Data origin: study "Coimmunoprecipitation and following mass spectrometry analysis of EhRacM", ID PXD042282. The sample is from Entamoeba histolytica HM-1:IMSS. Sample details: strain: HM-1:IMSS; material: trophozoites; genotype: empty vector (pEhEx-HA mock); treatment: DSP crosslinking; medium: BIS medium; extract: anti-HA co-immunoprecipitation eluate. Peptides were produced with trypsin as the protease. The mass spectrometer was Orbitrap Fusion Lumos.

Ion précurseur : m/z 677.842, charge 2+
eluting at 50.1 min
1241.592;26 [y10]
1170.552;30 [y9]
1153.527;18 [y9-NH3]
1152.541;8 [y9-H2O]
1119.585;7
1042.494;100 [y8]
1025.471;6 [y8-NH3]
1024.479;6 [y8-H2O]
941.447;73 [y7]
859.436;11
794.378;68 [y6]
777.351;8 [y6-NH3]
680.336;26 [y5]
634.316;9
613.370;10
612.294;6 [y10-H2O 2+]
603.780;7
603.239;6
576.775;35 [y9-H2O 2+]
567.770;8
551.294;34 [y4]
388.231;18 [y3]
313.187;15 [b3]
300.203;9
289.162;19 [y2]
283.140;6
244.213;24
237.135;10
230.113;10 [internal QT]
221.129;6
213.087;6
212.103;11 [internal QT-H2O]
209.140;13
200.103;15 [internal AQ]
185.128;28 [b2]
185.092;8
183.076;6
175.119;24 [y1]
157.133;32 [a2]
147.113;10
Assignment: IAQTFNEYVNR
Assignment confidence: confident, 99%
Modifications: none
Chemical formula: C60H91N17O19
Calculated monoisotopic mass: 1353.6677 Da
Organism: Entamoeba histolytica
Observed mass: 1353.669 Da
Order taken from the database: none